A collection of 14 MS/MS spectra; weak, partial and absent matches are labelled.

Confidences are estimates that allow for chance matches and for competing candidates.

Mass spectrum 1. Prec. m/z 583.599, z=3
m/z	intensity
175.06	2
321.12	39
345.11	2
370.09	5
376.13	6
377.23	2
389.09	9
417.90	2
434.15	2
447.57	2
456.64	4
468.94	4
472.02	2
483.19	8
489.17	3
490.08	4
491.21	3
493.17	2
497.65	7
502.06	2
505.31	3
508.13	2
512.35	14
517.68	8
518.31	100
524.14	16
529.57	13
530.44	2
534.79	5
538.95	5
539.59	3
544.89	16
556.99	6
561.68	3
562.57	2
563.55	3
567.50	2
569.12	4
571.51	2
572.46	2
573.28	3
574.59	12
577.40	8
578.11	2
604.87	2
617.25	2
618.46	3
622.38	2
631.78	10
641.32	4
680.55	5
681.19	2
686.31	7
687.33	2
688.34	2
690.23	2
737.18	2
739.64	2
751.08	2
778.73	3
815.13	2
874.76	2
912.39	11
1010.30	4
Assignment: [TMT6plex]-DRAS[Phospho]PES[Phospho]LDLTR (0.99)
Mods: a TMT 6/10/11-plex tag on the N-terminus, phosphorylation on S4 and phosphorylation on S7 | Calculated monoisotopic mass: 1747.7746 Da | Share of listed intensity explained: 28% | Taxon: Homo sapiens | Observed mass: 1747.775 Da
Explained peaks:
m/z 175.06: y(1)
m/z 321.12: b(4)-H3PO4(2+)
m/z 389.09: y(3)
m/z 434.15: b(6)-H3PO4(2+)
m/z 483.19: b(6)(2+) or b(2)-H2O
m/z 517.68: b(7)-H3PO4(2+)
m/z 574.59: b(8)-H3PO4(2+)
m/z 617.25: y(5)
m/z 631.78: b(9)-H3PO4(2+)
m/z 641.32: b(4)-H3PO4
m/z 686.31: y(6)-H3PO4
m/z 687.33: y(6)-H3PO4 iso1
m/z 912.39: y(8)-H3PO4

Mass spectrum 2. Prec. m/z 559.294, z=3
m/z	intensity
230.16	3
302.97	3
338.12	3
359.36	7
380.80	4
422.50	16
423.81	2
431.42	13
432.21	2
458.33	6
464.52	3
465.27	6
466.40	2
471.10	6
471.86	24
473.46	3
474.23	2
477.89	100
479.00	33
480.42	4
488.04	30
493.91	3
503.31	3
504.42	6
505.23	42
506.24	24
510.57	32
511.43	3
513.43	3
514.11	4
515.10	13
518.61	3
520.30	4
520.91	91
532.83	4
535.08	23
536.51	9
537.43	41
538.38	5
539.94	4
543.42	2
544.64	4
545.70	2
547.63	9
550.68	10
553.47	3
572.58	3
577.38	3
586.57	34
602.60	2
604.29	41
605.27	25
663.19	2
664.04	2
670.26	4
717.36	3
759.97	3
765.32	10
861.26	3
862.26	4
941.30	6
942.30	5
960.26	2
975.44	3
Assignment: [TMT6plex]-SNYS[Phospho]PTIVK[TMT6plex]E (0.98)
Mods: a TMT 6/10/11-plex tag on the N-terminus, phosphorylation on S4 and a TMT 6/10/11-plex tag on K9 | Calculated monoisotopic mass: 1674.8635 Da | Share of listed intensity explained: 24% | Taxon: Homo sapiens | Observed mass: 1674.860 Da
Explained peaks:
m/z 431.42: b(6)-H3PO4(2+) or b(2)
m/z 458.33: y(6)(2+)
m/z 488.04: b(7)-H3PO4(2+)
m/z 505.23: y(2)
m/z 536.51: b(7)(2+)
m/z 586.57: b(8)(2+)
m/z 604.29: y(3)
m/z 663.19: b(4)-H3PO4
m/z 717.36: y(4)
m/z 765.32: b(9)(2+)

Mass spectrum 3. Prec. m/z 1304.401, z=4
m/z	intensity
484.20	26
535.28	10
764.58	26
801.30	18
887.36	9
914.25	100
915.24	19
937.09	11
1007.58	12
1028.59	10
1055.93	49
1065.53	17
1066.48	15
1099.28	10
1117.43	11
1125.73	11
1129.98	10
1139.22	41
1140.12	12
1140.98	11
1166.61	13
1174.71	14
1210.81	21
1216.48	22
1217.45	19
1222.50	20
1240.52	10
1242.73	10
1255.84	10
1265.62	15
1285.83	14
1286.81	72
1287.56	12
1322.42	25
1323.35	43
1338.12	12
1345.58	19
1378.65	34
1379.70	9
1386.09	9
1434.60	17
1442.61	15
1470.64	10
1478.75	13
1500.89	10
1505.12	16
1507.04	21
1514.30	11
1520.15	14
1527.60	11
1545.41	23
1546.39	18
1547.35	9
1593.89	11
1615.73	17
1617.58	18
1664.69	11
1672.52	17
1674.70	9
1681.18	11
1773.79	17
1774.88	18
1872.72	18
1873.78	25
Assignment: no confident match
Observed mass: 5213.575 Da

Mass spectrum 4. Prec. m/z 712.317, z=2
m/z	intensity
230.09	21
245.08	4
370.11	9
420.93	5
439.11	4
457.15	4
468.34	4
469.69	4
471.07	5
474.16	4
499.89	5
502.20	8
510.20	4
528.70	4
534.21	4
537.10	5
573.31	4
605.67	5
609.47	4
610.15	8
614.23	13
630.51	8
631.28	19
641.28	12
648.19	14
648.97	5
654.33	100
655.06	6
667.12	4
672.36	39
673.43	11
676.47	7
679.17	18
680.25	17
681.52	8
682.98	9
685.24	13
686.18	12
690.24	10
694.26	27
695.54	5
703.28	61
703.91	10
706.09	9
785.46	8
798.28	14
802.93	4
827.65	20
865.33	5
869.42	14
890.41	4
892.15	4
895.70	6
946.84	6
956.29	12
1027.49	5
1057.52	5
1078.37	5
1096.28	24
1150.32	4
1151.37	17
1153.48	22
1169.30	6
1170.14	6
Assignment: [TMT6plex]-S[Phospho]ASATSSSSSSR (0.98)
Mods: a TMT 6/10/11-plex tag on the N-terminus and phosphorylation on S1 | Calculated monoisotopic mass: 1422.6191 Da | Share of listed intensity explained: 25% | Taxon: Homo sapiens | Observed mass: 1422.619 Da
Explained peaks:
m/z 245.08: y(2)-NH3
m/z 370.11: b(2)-H3PO4
m/z 457.15: b(3)-H3PO4
m/z 468.34: b(2)
m/z 537.10: b(3)-H2O
m/z 610.15: y(6)
m/z 679.17: y(7)-H2O
m/z 703.28: p-H2O(2+)
m/z 798.28: y(8)
m/z 869.42: y(9)
m/z 890.41: b(8)-H3PO4
m/z 956.29: y(10)
m/z 1027.49: y(11)
m/z 1057.52: b(9)-H2O
m/z 1151.37: b(11)-H3PO4

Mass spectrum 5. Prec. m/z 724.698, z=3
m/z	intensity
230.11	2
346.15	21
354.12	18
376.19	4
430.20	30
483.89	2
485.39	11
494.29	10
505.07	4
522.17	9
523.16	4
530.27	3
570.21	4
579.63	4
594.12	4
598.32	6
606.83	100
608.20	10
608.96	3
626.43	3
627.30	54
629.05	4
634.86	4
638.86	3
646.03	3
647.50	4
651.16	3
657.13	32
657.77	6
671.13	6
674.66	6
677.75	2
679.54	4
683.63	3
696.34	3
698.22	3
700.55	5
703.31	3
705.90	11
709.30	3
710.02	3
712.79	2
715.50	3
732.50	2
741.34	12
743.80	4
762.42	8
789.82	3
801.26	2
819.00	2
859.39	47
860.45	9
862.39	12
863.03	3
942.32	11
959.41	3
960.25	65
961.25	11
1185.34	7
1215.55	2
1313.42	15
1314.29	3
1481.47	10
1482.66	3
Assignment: [TMT6plex]-SLS[Phospho]FSEPQQPAPAM[Oxidation]K[TMT6plex] (0.40) / [TMT6plex]-S[Phospho]LSFSEPQQPAPAM[Oxidation]K[TMT6plex] (0.40) / [TMT6plex]-SLSFS[Phospho]EPQQPAPAM[Oxidation]K[TMT6plex] (0.15)
Taxon: Homo sapiens | Observed mass: 2171.072 Da
Explained peaks, assuming the first:
m/z 346.15: y(4)(2+)
m/z 376.19: y(1)
m/z 430.20: b(2)
m/z 485.39: y(7)-H2O(2+) or y(7)-NH3(2+)
m/z 494.29: y(7)(2+)
m/z 505.07: y(2)-H2O
m/z 594.12: y(3)
m/z 606.83: y(9)(2+)
m/z 608.20: b(9)-H3PO4(2+)
m/z 657.13: b(9)(2+)
m/z 671.13: y(10)(2+)
m/z 705.90: b(10)(2+) or y(11)-H2O(2+)
m/z 741.34: b(11)(2+)
m/z 762.42: y(5)
m/z 789.82: b(12)(2+)
m/z 859.39: y(6)
m/z 860.45: y(6) iso1
m/z 862.39: b(6)-H3PO4
m/z 942.32: b(6)-H2O
m/z 959.41: b(7)-H3PO4
m/z 960.25: b(6)
m/z 961.25: b(6) iso1
m/z 1185.34: b(8)
m/z 1215.55: b(9)-H3PO4
m/z 1313.42: b(9)
m/z 1314.29: b(9) iso1
m/z 1481.47: b(11)
m/z 1482.66: b(11) iso1

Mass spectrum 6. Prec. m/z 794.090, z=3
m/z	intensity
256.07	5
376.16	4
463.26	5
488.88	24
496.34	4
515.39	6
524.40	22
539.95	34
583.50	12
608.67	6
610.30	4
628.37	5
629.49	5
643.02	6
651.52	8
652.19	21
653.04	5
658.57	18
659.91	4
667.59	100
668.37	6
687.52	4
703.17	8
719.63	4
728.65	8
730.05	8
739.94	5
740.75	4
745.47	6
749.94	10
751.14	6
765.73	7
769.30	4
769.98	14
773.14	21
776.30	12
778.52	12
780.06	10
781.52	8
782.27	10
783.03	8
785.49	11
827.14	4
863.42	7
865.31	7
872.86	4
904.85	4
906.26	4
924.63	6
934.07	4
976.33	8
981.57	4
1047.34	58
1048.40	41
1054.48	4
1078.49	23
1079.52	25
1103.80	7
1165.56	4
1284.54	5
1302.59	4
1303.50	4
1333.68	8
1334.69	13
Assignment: [TMT6plex]-SS[Phospho]PAPNLAPASPGPAQLQLVR (0.90) / [TMT6plex]-S[Phospho]SPAPNLAPASPGPAQLQLVR (0.10)
Mods: a TMT 6/10/11-plex tag on the N-terminus and phosphorylation on S2 | Calculated monoisotopic mass: 2379.2515 Da | Share of listed intensity explained: 57% | Taxon: Homo sapiens | Observed mass: 2379.248 Da
Explained peaks, assuming the first:
m/z 256.07: y(2)-H2O
m/z 488.88: b(7)(2+)
m/z 515.39: y(4)
m/z 539.95: y(10)(2+)
m/z 583.50: y(11)(2+)
m/z 628.37: y(5)
m/z 651.52: b(12)-H3PO4(2+) or b(11)(2+)
m/z 652.19: b(4)
m/z 653.04: b(4) iso1
m/z 658.57: y(13)-H2O(2+) or y(13)-NH3(2+)
m/z 667.59: y(13)(2+)
m/z 728.65: b(13)(2+) or b(14)-H3PO4(2+)
m/z 863.42: b(6)
m/z 976.33: b(7)
m/z 981.57: y(9)
m/z 1047.34: b(8)
m/z 1048.40: b(8) iso1
m/z 1078.49: y(10)
m/z 1165.56: y(11)
m/z 1284.54: b(11)-H2O
m/z 1302.59: b(11)
m/z 1303.50: b(11) iso1
m/z 1333.68: y(13)

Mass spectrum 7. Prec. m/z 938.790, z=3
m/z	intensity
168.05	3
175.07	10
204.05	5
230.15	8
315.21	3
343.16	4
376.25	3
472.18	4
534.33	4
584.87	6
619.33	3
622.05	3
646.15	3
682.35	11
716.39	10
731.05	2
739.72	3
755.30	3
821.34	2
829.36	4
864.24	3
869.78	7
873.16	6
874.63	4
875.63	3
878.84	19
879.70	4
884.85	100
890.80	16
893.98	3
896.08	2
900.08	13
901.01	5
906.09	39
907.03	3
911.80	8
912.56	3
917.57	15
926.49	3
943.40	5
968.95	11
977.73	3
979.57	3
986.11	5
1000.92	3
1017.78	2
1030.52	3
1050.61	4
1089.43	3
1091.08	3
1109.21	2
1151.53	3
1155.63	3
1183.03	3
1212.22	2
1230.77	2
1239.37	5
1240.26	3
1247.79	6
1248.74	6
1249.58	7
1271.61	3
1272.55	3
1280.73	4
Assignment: [TMT6plex]-LEEDINSSM[Oxidation]TNS[Phospho]TAASRPPVTLR (0.45) / [TMT6plex]-LEEDINSS[Phospho]M[Oxidation]TNSTAASRPPVTLR (0.25) / [TMT6plex]-LEEDINSSM[Oxidation]TNST[Phospho]AASRPPVTLR (0.20) / [TMT6plex]-LEEDINSSM[Oxidation]T[Phospho]NSTAASRPPVTLR (0.05)
Taxon: Homo sapiens | Observed mass: 2813.348 Da
Explained peaks, assuming the first:
m/z 175.07: y(1)
m/z 315.21: a(1)
m/z 343.16: b(1)
m/z 584.87: y(11)(2+)
m/z 619.33: y(12)-H3PO4(2+)
m/z 682.35: y(6)
m/z 716.39: b(4)
m/z 829.36: b(5)
m/z 884.85: y(16)-NH3(2+)
m/z 906.09: p-H3PO4(3+)
m/z 926.49: b(6)-NH3
m/z 943.40: b(6)
m/z 1000.92: y(19)-H3PO4(2+)
m/z 1030.52: b(7)
m/z 1271.61: b(22)-H3PO4(2+)

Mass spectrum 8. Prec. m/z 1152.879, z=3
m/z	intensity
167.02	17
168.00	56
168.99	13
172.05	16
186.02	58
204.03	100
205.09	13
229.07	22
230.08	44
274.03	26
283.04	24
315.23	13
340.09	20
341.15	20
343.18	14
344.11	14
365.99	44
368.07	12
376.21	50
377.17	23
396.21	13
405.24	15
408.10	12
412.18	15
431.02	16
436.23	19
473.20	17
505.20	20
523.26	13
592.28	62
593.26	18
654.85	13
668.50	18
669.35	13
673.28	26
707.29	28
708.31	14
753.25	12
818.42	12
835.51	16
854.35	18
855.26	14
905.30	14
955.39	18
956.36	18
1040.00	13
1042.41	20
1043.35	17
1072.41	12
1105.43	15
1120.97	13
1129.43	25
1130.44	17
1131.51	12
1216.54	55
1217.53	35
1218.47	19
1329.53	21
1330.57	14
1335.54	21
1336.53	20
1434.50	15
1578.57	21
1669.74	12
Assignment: [TMT6plex]-IS[Phospho]ENSYSLDDLEIGPGQLSSSTFDSEK[TMT6plex] (0.45) / [TMT6plex]-ISENS[Phospho]YSLDDLEIGPGQLSSSTFDSEK[TMT6plex] (0.35) / [TMT6plex]-ISENSYS[Phospho]LDDLEIGPGQLSSSTFDSEK[TMT6plex] (0.20)
Taxon: Homo sapiens | Observed mass: 3455.615 Da
Explained peaks, assuming the first:
m/z 172.05: b(1)(2+)
m/z 315.23: a(1)
m/z 343.18: b(1)
m/z 376.21: y(1)
m/z 412.18: b(2)-H3PO4
m/z 505.20: y(2)
m/z 592.28: y(3)
m/z 593.26: y(3) iso1
m/z 707.29: y(4)
m/z 708.31: y(4) iso1
m/z 753.25: b(4)
m/z 854.35: y(5)
m/z 905.30: b(6)-H3PO4
m/z 955.39: y(6)
m/z 956.36: y(16)(2+)
m/z 1042.41: y(7)
m/z 1072.41: b(7)-H2O or b(18)-H3PO4(2+)
m/z 1105.43: b(8)-H3PO4
m/z 1120.97: b(18)(2+)
m/z 1129.43: y(8)
m/z 1130.44: y(8) iso1
m/z 1216.54: y(9)
m/z 1217.53: y(9) iso1
m/z 1329.53: y(10)
m/z 1330.57: y(10) iso1
m/z 1335.54: b(10)-H3PO4
m/z 1336.53: b(10)-H3PO4 iso1

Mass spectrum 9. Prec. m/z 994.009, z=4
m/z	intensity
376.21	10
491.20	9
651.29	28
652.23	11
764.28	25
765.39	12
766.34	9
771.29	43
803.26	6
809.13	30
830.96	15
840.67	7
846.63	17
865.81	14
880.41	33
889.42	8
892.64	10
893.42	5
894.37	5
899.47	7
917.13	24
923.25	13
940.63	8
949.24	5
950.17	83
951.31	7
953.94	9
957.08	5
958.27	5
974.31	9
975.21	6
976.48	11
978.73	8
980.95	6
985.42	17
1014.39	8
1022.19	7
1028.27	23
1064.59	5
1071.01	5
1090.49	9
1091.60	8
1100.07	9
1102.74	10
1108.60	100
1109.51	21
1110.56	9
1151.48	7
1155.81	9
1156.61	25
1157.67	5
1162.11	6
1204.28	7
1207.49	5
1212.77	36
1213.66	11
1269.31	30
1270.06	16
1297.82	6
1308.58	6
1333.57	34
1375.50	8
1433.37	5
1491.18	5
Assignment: [TMT6plex]-LT[Phospho]PK[TMT6plex]PETSFEENDGNIILGATVDTQLC[Carbamidomethyl]DK[TMT6plex] (0.60) / [TMT6plex]-LTPK[TMT6plex]PETS[Phospho]FEENDGNIILGATVDTQLC[Carbamidomethyl]DK[TMT6plex] (0.30) / [TMT6plex]-LTPK[TMT6plex]PET[Phospho]SFEENDGNIILGATVDTQLC[Carbamidomethyl]DK[TMT6plex] (0.10)
Taxon: Homo sapiens | Observed mass: 3972.007 Da
Explained peaks, assuming the first:
m/z 376.21: y(1)
m/z 491.20: y(2)
m/z 651.29: y(3)
m/z 652.23: y(3) iso1
m/z 764.28: y(4)
m/z 765.39: y(4) iso1
m/z 892.64: y(5)
m/z 899.47: b(11)(2+)
m/z 974.31: y(16)(2+)
m/z 976.48: y(6)-NH3
m/z 978.73: b(4)
m/z 1014.39: b(13)(2+)
m/z 1090.49: y(7)-H2O or b(15)-H2O(2+)
m/z 1108.60: y(7)
m/z 1109.51: y(7) iso1
m/z 1207.49: y(8)
m/z 1212.77: b(17)(2+)
m/z 1269.31: b(18)(2+)
m/z 1297.82: b(19)(2+)
m/z 1308.58: y(9)
m/z 1333.57: b(20)(2+)
m/z 1433.37: b(22)(2+)

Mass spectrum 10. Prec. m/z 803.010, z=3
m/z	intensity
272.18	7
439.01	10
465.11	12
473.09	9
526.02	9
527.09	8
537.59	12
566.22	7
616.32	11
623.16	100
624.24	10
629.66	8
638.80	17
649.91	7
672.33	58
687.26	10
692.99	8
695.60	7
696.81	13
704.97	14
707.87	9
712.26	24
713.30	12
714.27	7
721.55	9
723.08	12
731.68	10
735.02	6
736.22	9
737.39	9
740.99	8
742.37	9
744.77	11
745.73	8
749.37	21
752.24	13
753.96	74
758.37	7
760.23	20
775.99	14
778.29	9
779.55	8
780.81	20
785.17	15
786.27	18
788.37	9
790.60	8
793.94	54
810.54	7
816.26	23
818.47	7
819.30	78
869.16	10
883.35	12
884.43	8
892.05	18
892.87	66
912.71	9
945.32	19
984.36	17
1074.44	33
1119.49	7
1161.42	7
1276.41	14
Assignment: [TMT6plex]-AEGEAEEESDFDVFPSS[Phospho]PR (0.80) / [TMT6plex]-AEGEAEEESDFDVFPS[Phospho]SPR (0.15)
Taxon: Homo sapiens | Observed mass: 2406.008 Da
Explained peaks, assuming the first:
m/z 272.18: y(2)
m/z 439.01: y(3)
m/z 526.02: y(4)
m/z 566.22: y(9)(2+)
m/z 616.32: b(4)
m/z 623.16: y(5)
m/z 624.24: y(5) iso1
m/z 629.66: b(10)-H2O(2+)
m/z 638.80: b(10)(2+)
m/z 672.33: y(6)-H3PO4
m/z 687.26: b(5)
m/z 712.26: b(11)(2+)
m/z 731.68: y(12)(2+)
m/z 752.24: y(6)-H2O
m/z 816.26: b(6)
m/z 819.30: b(13)(2+)
m/z 869.16: y(7)
m/z 892.87: b(14)(2+)
m/z 945.32: b(7)
m/z 984.36: y(8)
m/z 1074.44: b(8)
m/z 1161.42: b(9)
m/z 1276.41: b(10)

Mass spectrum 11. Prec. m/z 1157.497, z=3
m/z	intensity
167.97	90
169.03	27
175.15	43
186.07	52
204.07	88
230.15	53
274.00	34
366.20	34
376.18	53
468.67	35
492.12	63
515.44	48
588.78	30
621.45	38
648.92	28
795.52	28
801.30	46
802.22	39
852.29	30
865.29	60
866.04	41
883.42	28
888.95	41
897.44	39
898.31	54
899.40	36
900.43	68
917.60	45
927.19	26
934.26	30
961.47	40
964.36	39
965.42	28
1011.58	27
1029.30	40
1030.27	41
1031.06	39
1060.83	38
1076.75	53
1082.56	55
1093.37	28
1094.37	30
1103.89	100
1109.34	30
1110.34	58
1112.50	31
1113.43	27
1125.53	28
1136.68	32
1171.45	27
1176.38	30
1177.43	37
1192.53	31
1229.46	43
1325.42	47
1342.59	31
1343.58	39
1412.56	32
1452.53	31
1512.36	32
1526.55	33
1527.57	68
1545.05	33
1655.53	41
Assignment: no confident match
Observed mass: 3469.469 Da

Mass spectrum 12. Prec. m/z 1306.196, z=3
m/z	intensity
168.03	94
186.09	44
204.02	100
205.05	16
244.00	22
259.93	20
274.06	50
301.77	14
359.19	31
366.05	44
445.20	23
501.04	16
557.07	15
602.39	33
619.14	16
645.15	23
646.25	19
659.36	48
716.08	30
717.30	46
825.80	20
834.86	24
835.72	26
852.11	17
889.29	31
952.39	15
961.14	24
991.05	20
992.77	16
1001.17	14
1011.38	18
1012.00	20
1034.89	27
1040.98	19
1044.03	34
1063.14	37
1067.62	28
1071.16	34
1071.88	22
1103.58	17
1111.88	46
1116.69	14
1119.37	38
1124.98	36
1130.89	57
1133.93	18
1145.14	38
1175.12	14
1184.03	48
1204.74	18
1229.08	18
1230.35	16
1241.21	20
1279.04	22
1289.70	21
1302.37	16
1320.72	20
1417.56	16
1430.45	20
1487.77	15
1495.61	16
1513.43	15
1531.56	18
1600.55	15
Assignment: unknown
Observed mass: 3915.566 Da

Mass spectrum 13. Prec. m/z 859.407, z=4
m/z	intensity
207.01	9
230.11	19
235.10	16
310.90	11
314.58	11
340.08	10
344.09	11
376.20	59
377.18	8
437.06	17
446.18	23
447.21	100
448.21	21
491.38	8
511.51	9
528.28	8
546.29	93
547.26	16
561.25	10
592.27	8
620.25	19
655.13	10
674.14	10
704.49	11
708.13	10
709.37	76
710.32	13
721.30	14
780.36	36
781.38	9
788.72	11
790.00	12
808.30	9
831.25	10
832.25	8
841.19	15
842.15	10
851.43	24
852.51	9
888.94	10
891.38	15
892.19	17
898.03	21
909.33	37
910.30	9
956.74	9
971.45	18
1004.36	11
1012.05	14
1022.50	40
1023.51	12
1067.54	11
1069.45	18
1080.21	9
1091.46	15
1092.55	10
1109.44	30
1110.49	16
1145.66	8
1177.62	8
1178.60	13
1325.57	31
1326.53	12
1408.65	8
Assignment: [TMT6plex]-NFETSTLSFS[Phospho]PEENFGDDSGLAAYVAK[TMT6plex] (0.95)
Mods: a TMT 6/10/11-plex tag on the N-terminus, phosphorylation on S10 and a TMT 6/10/11-plex tag on K27 | Calculated monoisotopic mass: 3433.6009 Da | Share of listed intensity explained: 67% | Taxon: Homo sapiens | Observed mass: 3433.599 Da
Explained peaks:
m/z 344.09: b(1)
m/z 376.20: y(1)
m/z 377.18: y(1) iso1
m/z 447.21: y(2)
m/z 448.21: y(2) iso1
m/z 528.28: y(3)-H2O
m/z 546.29: y(3)
m/z 547.26: y(3) iso1
m/z 592.27: a(3)
m/z 620.25: b(3)
m/z 709.37: y(4)
m/z 710.32: y(4) iso1
m/z 721.30: b(4)
m/z 780.36: y(5)
m/z 781.38: y(5) iso1
m/z 808.30: b(5)
m/z 851.43: y(6)
m/z 852.51: y(6) iso1
m/z 891.38: b(6)-H2O
m/z 898.03: b(14)-H3PO4(2+)
m/z 909.33: b(6)
m/z 910.30: b(6) iso1
m/z 971.45: b(15)-H3PO4(2+)
m/z 1022.50: b(7)
m/z 1023.51: b(7) iso1
m/z 1091.46: b(8)-H2O or y(9)-NH3
m/z 1109.44: b(8)
m/z 1110.49: b(8) iso1
m/z 1325.57: b(10)-H3PO4
m/z 1326.53: b(10)-H3PO4 iso1
m/z 1408.65: y(24)(2+)

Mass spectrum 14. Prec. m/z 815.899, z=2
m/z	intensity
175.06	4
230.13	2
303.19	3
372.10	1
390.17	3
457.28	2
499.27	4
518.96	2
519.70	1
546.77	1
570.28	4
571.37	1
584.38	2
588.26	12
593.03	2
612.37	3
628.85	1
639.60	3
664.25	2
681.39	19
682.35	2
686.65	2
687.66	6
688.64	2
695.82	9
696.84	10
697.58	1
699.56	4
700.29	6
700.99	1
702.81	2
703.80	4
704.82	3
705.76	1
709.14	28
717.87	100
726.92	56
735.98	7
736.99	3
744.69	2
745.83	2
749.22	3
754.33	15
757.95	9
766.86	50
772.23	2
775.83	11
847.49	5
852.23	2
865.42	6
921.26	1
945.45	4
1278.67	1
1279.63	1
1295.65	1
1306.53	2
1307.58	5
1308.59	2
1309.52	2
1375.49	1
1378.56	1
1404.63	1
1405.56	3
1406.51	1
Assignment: [TMT6plex]-LRLS[Phospho]PS[Phospho]PTSQR (0.80) / [TMT6plex]-LRLS[Phospho]PSPTS[Phospho]QR (0.10)
Taxon: Homo sapiens | Observed mass: 1629.783 Da
Explained peaks, assuming the first:
m/z 175.06: y(1)
m/z 303.19: y(2)
m/z 390.17: y(3)
m/z 499.27: b(2)
m/z 570.28: y(5)-H2O
m/z 571.37: y(5)-H2O iso1
m/z 588.26: y(5)
m/z 612.37: b(3)
m/z 681.39: b(4)-H3PO4
m/z 682.35: b(4)-H3PO4 iso1
m/z 754.33: y(7)-H3PO4
m/z 766.86: p-H3PO4(2+)
m/z 921.26: y(8)-H3PO4
m/z 945.45: b(6)-H3PO4

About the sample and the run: The sample was obtained from Homo sapiens. The spectra were recorded on Orbitrap Fusion. MS2 resolution: low (0.5 m/z tolerance).